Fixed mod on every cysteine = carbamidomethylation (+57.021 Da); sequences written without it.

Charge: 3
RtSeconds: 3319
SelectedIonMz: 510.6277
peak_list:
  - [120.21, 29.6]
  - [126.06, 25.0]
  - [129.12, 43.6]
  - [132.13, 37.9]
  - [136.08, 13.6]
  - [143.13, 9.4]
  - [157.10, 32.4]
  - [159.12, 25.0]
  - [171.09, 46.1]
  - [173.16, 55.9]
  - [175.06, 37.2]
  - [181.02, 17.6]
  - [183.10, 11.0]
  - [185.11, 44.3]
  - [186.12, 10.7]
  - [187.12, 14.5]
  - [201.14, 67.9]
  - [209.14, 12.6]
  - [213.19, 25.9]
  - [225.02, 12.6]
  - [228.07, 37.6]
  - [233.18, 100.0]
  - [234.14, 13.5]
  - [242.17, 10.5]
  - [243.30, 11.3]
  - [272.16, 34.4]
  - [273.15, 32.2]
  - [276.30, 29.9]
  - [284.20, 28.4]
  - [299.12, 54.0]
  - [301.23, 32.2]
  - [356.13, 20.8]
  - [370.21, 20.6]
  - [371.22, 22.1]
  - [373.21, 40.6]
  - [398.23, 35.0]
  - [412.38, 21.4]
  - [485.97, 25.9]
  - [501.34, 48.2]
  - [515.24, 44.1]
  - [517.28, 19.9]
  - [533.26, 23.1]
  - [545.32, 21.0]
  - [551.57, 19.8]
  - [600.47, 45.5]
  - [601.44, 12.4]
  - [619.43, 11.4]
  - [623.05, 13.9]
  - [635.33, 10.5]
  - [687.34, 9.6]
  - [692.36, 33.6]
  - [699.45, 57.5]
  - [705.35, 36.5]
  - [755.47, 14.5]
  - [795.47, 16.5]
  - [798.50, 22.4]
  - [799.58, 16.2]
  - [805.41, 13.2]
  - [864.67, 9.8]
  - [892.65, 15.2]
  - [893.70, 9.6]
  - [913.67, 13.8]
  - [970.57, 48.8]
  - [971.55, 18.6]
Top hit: FLAEVGDVVVKPTR
ID confidence: 0.99
Monoisotopic mass: 1528.8613 Da | Error: -0.0 ppm | Order not fixed by the main ion series: A3-V5
Peak identities: 233.18 (a2), 699.45 (y6), 970.57 (y9), 501.34 (y4), 600.47 (y5), 515.24 (b10(2+)), 373.21 (y3), 175.06 (y1), 692.36 (y13(2+)), 157.10 (y1-H2O), 276.30 (y2), 485.97 (y9(2+)), 798.50 (y7), 971.55 (y9 isotope), 187.12 (y3(2+)), 913.67 (y8), 601.44 (y5 isotope), 635.33 (y12(2+))

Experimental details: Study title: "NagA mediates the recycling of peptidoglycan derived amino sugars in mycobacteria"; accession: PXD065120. Material from Mycolicibacterium smegmatis was analysed. Recorded for this sample: material: whole cells; medium: Middlebrook 7H9; time: mid-exponential phase (OD600 0.8); genotype: wild type. enzyme=trypsin. Data were collected on Orbitrap Fusion. Fragments were measured at unit resolution, so match them within 0.5 m/z.